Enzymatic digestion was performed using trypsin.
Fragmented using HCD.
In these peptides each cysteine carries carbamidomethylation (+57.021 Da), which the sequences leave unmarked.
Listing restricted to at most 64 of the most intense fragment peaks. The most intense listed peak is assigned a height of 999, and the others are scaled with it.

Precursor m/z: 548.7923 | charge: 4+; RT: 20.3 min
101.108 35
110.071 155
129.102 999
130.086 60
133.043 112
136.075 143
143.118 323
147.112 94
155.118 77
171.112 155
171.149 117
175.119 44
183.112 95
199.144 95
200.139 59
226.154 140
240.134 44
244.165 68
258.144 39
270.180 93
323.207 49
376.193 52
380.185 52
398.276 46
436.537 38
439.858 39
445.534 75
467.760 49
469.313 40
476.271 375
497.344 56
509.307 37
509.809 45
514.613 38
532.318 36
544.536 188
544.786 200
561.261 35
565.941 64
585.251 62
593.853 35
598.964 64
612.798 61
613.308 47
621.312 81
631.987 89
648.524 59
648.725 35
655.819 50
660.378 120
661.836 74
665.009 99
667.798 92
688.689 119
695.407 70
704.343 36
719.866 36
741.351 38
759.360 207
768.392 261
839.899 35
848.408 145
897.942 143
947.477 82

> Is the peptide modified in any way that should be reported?
Modifications to report: none.

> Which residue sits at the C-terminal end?
Lysine, written K.

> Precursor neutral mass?
2191.140 Da, from (m/z − 1.00728) × 4.

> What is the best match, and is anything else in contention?
KAVVVCPKDEDYKQRTQK 99%

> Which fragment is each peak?
101.108 (a(1)) | 129.102 (y(1)-H2O) | 130.086 (y(1)-NH3) | 133.043 (imm C(cam)) | 136.075 (imm Y) | 143.118 (int. AV-CO) | 147.112 (y(1)) | 171.112 (int. AV) | 171.149 (int. VV-CO) | 183.112 (b(2)-NH3) | 199.144 (int. VV) | 200.139 (b(2)) | 226.154 (int. PK) | 258.144 (y(2)-NH3) | 270.180 (int. AVV) | 398.276 (b(4)) | 467.760 (y(7)-NH3^2) | 476.271 (y(7)^2) | 497.344 (b(5)) | 532.318 (y(4)) | 544.536 (precursor-NH3^4) | 544.786 (precursor-NH3^4 M+1) | 565.941 (y(13)^3) | 585.251 (int. PKDED) | 598.964 (y(14)^3) | 612.798 (b(11)-NH3^2) | 621.312 (b(11)^2) | 631.987 (y(15)^3) | 655.819 (y(10)^2) | 660.378 (y(5)) | 665.009 (y(16)^3) | 688.689 (y(17)^3) | 719.866 (y(11)^2) | 768.392 (y(12)^2) | 839.899 (y(13)-NH3^2) | 848.408 (y(13)^2) | 897.942 (y(14)^2) | 947.477 (y(15)^2)

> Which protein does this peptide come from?
Heterogeneous nuclear ribonucleoprotein U (HNRNPU, Q00839), residues 602 to 619.